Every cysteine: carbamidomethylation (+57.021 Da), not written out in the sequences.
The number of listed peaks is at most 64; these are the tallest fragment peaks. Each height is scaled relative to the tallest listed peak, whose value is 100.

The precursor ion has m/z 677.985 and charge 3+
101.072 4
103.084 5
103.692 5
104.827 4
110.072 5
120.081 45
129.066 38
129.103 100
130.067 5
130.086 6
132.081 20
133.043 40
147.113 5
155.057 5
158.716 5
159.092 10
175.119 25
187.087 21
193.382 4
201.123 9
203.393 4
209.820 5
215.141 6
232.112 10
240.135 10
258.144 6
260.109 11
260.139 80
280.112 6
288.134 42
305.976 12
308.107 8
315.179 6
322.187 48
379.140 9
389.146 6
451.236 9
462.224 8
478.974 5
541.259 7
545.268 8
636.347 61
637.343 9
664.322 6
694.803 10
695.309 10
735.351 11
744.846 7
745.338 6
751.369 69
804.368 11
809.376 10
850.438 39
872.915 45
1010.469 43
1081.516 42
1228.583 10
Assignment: TWKEVCFACVDGKEFR
Confidence in the match: 99%
Elemental formula: C90H134N24O26S2 | Monoisotopic mass: 2030.9343 Da | Bond coverage: 12 of 15 | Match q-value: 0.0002 | Protein's organism: Homo sapiens | Measured neutral mass: 2030.933 Da | Order not fixed by the main ion series: T1-W2, K3-E4, G12-K13
Ions assigned: 175.119 (y1); 322.187 (y2); 451.236 (y3); 636.347 (y5); 751.369 (y6); 850.438 (y7); 1010.469 (y8); 1081.516 (y9); 541.259 (y9++); 1228.583 (y10); 694.803 (y11++); 872.915 (y14++); 288.134 (b2); 545.268 (b4); 804.368 (b6); 735.351 (y12-H2O++); 260.139 (a2); 240.135 (internal KE-H2O); 258.144 (internal KE); 280.112 (internal CF-CO); 308.107 (internal CF); 389.146 (internal EVC); 120.081 (immonium F); 133.043 (immonium C(cam)); 159.092 (immonium W); 695.309 (y11++ M+1)

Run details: The sample was sourced from Homo sapiens. The sample was digested using trypsin. Instrument for these spectra: Q Exactive HF.